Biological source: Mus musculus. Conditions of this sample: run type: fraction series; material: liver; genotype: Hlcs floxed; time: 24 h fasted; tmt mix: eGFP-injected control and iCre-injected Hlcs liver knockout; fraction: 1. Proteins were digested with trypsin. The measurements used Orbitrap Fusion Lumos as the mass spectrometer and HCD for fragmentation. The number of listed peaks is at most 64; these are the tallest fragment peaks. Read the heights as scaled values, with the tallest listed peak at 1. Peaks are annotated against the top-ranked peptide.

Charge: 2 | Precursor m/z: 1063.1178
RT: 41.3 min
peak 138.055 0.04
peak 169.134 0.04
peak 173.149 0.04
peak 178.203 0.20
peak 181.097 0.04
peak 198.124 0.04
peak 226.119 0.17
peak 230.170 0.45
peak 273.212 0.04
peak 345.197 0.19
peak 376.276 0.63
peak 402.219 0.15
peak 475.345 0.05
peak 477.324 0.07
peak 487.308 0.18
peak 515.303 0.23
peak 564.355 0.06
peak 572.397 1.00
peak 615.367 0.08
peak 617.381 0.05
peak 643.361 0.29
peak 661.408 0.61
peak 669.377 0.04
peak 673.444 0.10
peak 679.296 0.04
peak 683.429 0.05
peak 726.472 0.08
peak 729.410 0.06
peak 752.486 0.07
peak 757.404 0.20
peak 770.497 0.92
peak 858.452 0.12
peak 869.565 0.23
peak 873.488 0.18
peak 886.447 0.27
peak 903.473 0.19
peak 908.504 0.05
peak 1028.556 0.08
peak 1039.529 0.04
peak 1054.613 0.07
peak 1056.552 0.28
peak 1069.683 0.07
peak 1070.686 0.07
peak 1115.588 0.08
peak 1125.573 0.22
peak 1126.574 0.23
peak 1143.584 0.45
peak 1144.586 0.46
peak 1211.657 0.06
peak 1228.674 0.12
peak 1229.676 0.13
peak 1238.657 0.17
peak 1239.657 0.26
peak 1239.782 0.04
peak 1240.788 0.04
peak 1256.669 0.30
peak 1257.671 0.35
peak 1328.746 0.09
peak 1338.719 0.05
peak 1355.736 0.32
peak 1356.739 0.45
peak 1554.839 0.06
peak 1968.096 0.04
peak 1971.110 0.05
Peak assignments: 376.276 y1 | 475.345 y2 | 572.397 y3 | 673.444 y4 | 770.497 y5 | 869.565 y6 | 1069.683 y8 | 1239.782 y9 | 345.197 b1 | 402.219 b2 | 515.303 b3 | 643.361 b4 | 757.404 b5 | 886.447 b6 | 1056.552 b7 | 1143.584 b8 | 1256.669 b9 | 1355.736 b10 | 752.486 y5-H2O | 1039.529 b7-NH3 | 1125.573 b8-H2O | 1238.657 b9-H2O | 1338.719 b10-NH3 | 487.308 a3 | 615.367 a4 | 729.410 a5 | 858.452 a6 | 1028.556 a7 | 1115.588 a8 | 1228.674 a9 | 1054.613 precursor-NH3 2+ | 230.170 intact tag | 1070.686 y8 13C | 1126.574 b8-H2O 13C | 1144.586 b8 13C | 1229.676 a9 13C | 1240.788 y9 13C | 1257.671 b9 13C | 1356.739 b10 13C
Candidate: [TMT6plex]-DGLQNEK[Acetyl]SIVPTPVK[TMT6plex] (confidence 0.90)
Modifications: a TMT 6/10/11-plex tag on the N-terminus, acetylation on K7 and a TMT 6/10/11-plex tag on K15; Formula: C89[13C]8H163N21[15N]2O29; Calculated mass: 2124.2196 Da; Backbone bonds with an ion: 14 of 14; From protein: Hydroxymethylglutaryl-CoA lyase, mitochondrial (Hmgcl, P38060); Location: 42-56; Protein's organism: Mus musculus; Neutral mass: 2124.221 Da; Residues whose order the peaks leave open: none